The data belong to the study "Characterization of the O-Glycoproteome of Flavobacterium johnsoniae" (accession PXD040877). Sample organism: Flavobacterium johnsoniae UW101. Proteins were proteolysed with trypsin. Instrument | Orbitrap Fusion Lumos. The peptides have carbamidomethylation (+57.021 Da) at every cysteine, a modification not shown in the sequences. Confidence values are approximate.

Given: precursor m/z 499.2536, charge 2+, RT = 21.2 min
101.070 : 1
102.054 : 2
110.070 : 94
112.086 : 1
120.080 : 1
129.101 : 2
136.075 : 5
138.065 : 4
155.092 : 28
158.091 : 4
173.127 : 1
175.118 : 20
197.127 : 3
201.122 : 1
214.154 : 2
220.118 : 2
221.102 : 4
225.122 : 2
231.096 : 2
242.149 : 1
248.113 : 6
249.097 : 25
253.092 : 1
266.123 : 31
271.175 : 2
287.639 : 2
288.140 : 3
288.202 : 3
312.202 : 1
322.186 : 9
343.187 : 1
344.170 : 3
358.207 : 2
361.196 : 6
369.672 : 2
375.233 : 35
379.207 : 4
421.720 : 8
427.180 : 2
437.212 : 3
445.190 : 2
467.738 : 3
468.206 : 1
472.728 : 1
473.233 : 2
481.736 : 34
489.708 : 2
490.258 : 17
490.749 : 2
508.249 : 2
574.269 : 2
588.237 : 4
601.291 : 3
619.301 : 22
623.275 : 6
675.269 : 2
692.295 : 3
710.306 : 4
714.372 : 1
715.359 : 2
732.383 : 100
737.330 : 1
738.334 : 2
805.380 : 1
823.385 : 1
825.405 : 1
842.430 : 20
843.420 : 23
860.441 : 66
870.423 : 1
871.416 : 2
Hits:
#1 HQLEDSIR [confident, 99%]
Mods: none
Formula: C41H68N14O15
Calculated mass: 996.4989 Da
Bonds covered: 7 of 7
Protein: Caldesmon (Fjoh_4622, A5FB05)
Protein positions: 24-31
Measured neutral mass: 996.493 Da
Order not shown by the fragments: none
Peak identities: 732.38 y6, 110.07 imm(H), 860.44 y7, 375.23 y3, 266.12 b2, 249.10 b2-NH3, 843.42 y7-NH3, 619.30 y5, 175.12 y1, 842.43 y7-H2O, 490.26 y4, 421.72 y7-H2O 2+, 248.11 b2-H2O, 361.20 b3-H2O, 623.28 b5, 158.09 y1-NH3, 710.31 b6, 379.21 b3, 692.30 b6-H2O, 601.29 y5-H2O, 288.20 y2, 715.36 y6-NH3, 271.18 y2-NH3, 214.15 int. QL-CO, 473.23 y4-NH3, 102.05 imm(E), 508.25 b4, 445.19 int. LEDS, 358.21 y3-NH3, 101.07 imm(Q), 201.12 int. SI, 805.38 b7-H2O, 173.13 int. SI-CO, 242.15 int. QL, 714.37 y6-H2O, 112.09 imm(R-NH3), 823.39 b7